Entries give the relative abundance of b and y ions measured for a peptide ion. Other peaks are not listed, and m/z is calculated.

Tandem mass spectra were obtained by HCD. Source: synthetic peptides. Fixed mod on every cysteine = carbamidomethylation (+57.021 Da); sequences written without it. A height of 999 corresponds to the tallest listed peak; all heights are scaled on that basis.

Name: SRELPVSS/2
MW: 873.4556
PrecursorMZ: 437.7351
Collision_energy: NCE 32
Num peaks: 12
106.050 270 y1
193.082 509 y2
243.637 20 b4 2+
244.140 40 b2
292.164 260 b5 2+
373.183 130 b3
385.214 30 b7 2+
389.203 20 y4
486.267 999 b4
583.320 100 b5
682.388 649 b6
769.420 90 b7

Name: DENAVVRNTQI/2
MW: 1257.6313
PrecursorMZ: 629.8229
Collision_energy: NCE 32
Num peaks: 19
132.102 80 y1
245.077 589 b2
260.160 60 y2
359.120 619 b3
361.208 20 y3
430.157 659 b4
500.246 80 b9 2+
529.225 130 b5
564.276 10 b10 2+
628.294 10 b6
631.352 420 y5
730.421 999 y6
784.395 90 b7
829.489 739 y7
898.438 80 b8
900.526 340 y8
999.485 160 b9
1014.569 260 y9
1127.544 90 b10

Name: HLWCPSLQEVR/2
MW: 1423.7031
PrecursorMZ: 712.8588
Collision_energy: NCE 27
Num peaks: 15
175.119 30 y1
251.150 669 b2
274.187 80 y2
437.230 130 b3
494.748 30 y8 2+
531.289 20 y4
597.260 110 b4
644.329 10 y10 2+
731.405 10 y6
828.457 350 y7
988.488 330 y8
1151.530 40 b9
1174.567 999 y9
1250.599 10 b10
1287.651 160 y10

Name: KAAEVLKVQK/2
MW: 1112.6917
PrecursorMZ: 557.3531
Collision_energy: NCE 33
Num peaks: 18
147.113 300 y1
200.139 250 b2
271.176 125 b3
275.171 275 y2
374.240 250 y3
457.787 125 y8 2+
493.306 250 y9 2+
499.287 175 b5
502.335 300 y4
612.372 325 b6
615.419 425 y5
714.487 325 y6
740.466 150 b7
839.535 375 b8
843.530 325 y7
914.567 999 y8
967.594 150 b9
985.604 875 y9

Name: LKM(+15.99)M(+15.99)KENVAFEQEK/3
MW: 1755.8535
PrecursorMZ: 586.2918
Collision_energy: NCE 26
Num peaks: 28
147.113 170 y1
242.186 280 b2
276.155 60 y2
340.666 30 y5 2+
376.185 40 y6 2+
389.222 50 b3
397.201 140 b6 2+
404.214 80 y3
454.222 190 b7 2+
482.740 40 y8 2+
503.757 579 b8 2+
533.257 170 y4
536.257 70 b4
539.275 410 b9 2+
611.309 30 y10 2+
612.809 80 b10 2+
677.331 80 b11 2+
680.325 789 y5
684.827 170 y11 2+
741.360 60 b12 2+
751.362 999 y6
758.345 979 y12 2+
793.395 30 b6
805.881 100 b13 2+
822.392 110 y13 2+
850.430 130 y7
907.438 30 b7
964.473 100 y8

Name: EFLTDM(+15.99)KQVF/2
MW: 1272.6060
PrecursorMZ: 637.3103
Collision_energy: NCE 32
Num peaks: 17
166.086 799 y1
265.155 210 y2
277.118 999 b2
390.202 80 b3
442.713 20 y7 2+
499.255 20 y8 2+
505.237 40 b8 2+
521.308 150 y4
606.277 60 b5
668.344 130 y5
753.312 30 b6
783.371 150 y6
881.407 110 b7
884.418 270 y7
997.502 120 y8
1009.466 210 b8
1108.534 50 b9

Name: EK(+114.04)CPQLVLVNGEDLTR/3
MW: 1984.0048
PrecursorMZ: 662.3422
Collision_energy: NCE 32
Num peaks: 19
175.119 140 y1
276.167 110 y2
372.188 130 b2
379.169 260 b5 2+
389.251 310 y3
435.711 460 b6 2+
485.245 150 b7 2+
504.278 230 y4
532.218 220 b3
633.320 110 y5
690.342 869 y6
757.330 509 b5
804.385 999 y7
870.414 679 b6
903.453 829 y8
969.482 509 b7
1016.537 809 y9
1082.566 270 b8
1115.605 130 y10

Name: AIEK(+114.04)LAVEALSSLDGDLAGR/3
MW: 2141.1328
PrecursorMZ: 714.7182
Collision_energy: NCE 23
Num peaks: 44
175.119 20 y1
185.128 70 b2
232.140 150 y2
303.178 100 y3
314.171 50 b3
408.714 50 y8 2+
416.262 60 y4
452.230 50 y9 2+
484.774 70 b8 2+
495.746 110 y10 2+
520.293 260 b9 2+
531.289 80 y5
552.288 60 y11 2+
556.309 60 b4
576.835 290 b10 2+
587.807 40 y12 2+
588.310 430 y6
620.351 160 b11 2+
652.328 70 y13 2+
663.867 50 b12 2+
669.393 100 b5
701.862 50 y14 2+
703.337 999 y7
720.409 40 b13 2+
737.381 20 y15 2+
740.430 110 b6
777.922 90 b14 2+
806.433 20 b15 2+
816.421 310 y8
839.499 170 b7
863.947 30 b16 2+
903.453 310 y9
914.992 20 y17 2+
920.489 20 b17 2+
956.007 30 b18 2+
968.541 90 b8
979.513 80 y18 2+
990.485 460 y10
1039.578 250 b9
1103.569 50 y11
1152.662 130 b10
1174.606 10 y12
1239.694 40 b11
1326.726 40 b12

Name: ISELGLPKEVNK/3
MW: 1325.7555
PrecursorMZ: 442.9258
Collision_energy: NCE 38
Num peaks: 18
147.113 290 y1
201.123 160 b2
261.156 340 y2
309.184 20 y5 2+
330.166 150 b3
357.711 340 y6 2+
360.224 250 y3
414.253 40 y7 2+
442.764 70 y8 2+
489.267 280 y4
499.306 90 y9 2+
500.271 30 b5
607.343 20 y11 2+
617.362 130 y5
714.414 999 y6
827.499 60 y7
884.520 220 y8
997.604 80 y9

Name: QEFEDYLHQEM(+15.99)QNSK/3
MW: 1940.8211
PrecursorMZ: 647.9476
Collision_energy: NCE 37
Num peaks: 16
147.113 745 y1
234.145 963 y2
258.108 454 b2
348.188 672 y3
476.246 218 y4
509.225 999 y8 2+
565.767 109 y9 2+
623.282 345 y5
647.298 254 y10 2+
704.812 309 y11 2+
752.324 472 y6
769.333 254 y12 2+
880.383 781 y7
907.388 654 y14 2+
1017.442 708 y8
1062.453 200 b8

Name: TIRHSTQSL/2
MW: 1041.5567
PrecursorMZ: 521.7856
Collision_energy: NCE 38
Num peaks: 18
110.071 130 immonium H
132.102 659 y1
215.139 140 b2
219.134 749 y2
254.653 310 b4 2+
298.169 470 b5 2+
347.193 30 y3
348.693 320 b6 2+
371.240 949 b3
412.722 370 b7 2+
456.238 170 b8 2+
508.299 899 b4
595.331 559 b5
672.331 50 y6
696.379 999 b6
824.437 509 b7
828.432 360 y7
911.469 140 b8

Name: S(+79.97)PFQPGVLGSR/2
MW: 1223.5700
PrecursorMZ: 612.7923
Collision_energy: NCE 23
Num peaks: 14
265.058 10 b2
319.172 50 y3
343.203 10 y7 2+
407.233 100 y8 2+
412.127 110 b3
432.257 90 y4
480.767 40 y9 2+
529.293 20 y10 2+
540.185 330 b4
588.346 20 y6
685.399 999 y7
793.328 20 b7
813.458 430 y8
960.526 20 y9

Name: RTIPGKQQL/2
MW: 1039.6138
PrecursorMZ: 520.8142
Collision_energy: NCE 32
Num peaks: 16
132.102 60 y1
258.156 60 b2
260.160 170 y2
327.208 90 b6 2+
371.240 999 b3
388.219 40 y3
391.238 290 b7 2+
455.267 330 b8 2+
468.293 40 b4
516.314 30 y4
525.314 450 b5
573.336 30 y5
653.409 909 b6
670.388 320 y6
781.468 539 b7
783.472 20 y7

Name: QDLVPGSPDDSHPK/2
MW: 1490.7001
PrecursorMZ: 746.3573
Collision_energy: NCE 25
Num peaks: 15
147.113 30 y1
244.093 90 b2
244.166 50 y2
357.177 420 b3
456.245 290 b4
468.257 30 y4
518.738 140 y10 2+
568.273 10 y11 2+
583.283 10 y5
795.363 60 y7
939.417 30 y9
1036.469 999 y10
1135.538 50 y11
1248.622 20 y12
1363.649 40 y13